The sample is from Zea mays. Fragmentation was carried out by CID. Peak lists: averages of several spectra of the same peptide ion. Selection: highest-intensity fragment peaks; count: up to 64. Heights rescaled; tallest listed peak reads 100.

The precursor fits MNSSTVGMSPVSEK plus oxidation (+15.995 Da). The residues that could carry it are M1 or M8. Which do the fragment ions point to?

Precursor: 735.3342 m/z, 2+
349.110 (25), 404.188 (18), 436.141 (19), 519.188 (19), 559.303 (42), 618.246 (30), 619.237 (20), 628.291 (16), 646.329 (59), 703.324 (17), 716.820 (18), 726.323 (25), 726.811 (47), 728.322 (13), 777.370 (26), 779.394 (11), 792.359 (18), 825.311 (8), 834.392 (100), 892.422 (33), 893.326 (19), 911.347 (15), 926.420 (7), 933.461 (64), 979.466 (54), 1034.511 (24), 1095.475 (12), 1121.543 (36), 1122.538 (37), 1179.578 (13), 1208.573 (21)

Localized to M1: M(ox)NSSTVGMSPVSEK. The site that agrees with y8+ at 834.392, y9+ at 933.461 and y11+ at 1121.543 is M1 and not M8.

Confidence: 99%
Peak labels:
| m/z | ion |
|---|---|
| 559.303 | y5+ |
| 646.329 | y6+ |
| 777.370 | y7+ |
| 834.392 | y8+ |
| 933.461 | y9+ |
| 1034.511 | y10+ |
| 1121.543 | y11+ |
| 1208.573 | y12+ |
| 349.110 | b3+ |
| 436.141 | b4+ |
| 911.347 | b9+ |
| 519.188 | b5-H2O+ |
| 618.246 | b6-H2O+ |
| 619.237 | b6-NH3+ |
| 893.326 | b9-H2O+ |
| 703.324 | parent-CH4SO++ |
| 726.323 | parent-H2O++ |
| 726.811 | parent-NH3++ |
| 1122.538 | y11+ 13C |